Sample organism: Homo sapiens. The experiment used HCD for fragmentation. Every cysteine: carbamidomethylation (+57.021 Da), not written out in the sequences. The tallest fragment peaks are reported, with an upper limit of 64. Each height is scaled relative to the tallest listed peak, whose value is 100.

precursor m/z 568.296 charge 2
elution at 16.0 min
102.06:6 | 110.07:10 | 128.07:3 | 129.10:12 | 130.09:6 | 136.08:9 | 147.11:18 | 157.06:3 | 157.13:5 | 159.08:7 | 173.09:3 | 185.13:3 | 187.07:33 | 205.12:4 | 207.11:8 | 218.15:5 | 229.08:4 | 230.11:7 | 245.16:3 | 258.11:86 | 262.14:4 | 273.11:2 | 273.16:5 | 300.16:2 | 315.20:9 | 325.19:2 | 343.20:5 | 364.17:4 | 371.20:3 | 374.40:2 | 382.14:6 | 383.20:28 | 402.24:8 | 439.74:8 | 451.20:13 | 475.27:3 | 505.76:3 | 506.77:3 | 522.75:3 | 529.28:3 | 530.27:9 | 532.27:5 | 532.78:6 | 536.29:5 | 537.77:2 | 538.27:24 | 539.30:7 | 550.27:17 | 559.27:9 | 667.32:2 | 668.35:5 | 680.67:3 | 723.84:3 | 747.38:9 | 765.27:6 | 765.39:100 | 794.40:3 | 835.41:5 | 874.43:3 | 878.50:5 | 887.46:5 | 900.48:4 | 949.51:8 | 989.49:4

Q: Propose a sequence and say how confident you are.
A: ADALPEHSPAK 90%

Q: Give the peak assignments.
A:
- imm. E, 102.06
- imm. H, 110.07
- y_1-H2O, 129.10
- y_1-NH3, 130.09
- y_1, 147.11
- internal AL-CO, 157.13
- a_2, 159.08
- internal AL, 185.13
- b_2, 187.07
- y_2, 218.15
- a_3, 230.11
- b_3, 258.11
- internal DAL, 300.16
- y_3, 315.20
- a_4, 343.20
- b_4, 371.20
- y_7++, 383.20
- y_4, 402.24
- y_8++, 439.74
- internal PEHS, 451.20
- y_9++, 475.27
- y_10++, 532.78
- y_5, 539.30
- y_7-H2O, 747.38
- y_7, 765.39
- y_9, 949.51

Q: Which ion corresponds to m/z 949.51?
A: The signal at m/z 949.51 corresponds to y_9, namely the last 9 residues (ALPEHSPAK), charge 1+.

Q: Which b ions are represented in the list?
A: b2, b3 and b4.